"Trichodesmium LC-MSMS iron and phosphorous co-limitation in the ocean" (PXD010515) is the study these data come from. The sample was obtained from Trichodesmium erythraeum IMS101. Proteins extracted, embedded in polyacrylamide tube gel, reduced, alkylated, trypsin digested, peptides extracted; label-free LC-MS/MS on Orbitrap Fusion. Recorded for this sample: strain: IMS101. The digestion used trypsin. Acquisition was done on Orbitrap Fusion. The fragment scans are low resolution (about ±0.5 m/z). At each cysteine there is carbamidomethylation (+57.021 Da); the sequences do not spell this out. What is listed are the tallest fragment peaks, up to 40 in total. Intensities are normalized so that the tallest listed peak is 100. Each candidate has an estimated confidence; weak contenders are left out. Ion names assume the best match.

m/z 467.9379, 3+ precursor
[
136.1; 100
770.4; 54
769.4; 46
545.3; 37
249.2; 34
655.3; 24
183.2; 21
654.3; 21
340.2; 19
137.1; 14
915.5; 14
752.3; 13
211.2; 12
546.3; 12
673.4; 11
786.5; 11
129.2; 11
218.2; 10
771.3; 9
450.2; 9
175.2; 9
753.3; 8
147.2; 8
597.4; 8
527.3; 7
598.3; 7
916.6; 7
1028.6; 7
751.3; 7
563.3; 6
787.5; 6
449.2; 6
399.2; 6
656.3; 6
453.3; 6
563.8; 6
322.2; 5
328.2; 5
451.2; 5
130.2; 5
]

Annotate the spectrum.
147.2 (y1), 218.2 (y2), 545.3 (y5), 673.4 (y6), 786.5 (y7), 915.5 (y8), 1028.6 (y9), 563.3 (y10²⁺), 527.3 (y5-H2O), 328.2 (y6-H2O²⁺), 449.2 (y8-H2O²⁺), 249.2 (a2), 136.1 (Y immonium), 546.3 (y5+i), 787.5 (y7+i), 916.6 (y8+i)

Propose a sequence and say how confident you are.
YIPLEIKPTEAK
Match confidence: near certain

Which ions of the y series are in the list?
y1, y2, y5, y6, y7, y8, y9 and y10.

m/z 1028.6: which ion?
m/z 1028.6: y9, the last 9 residues (LEIKPTEAK), charge 1+.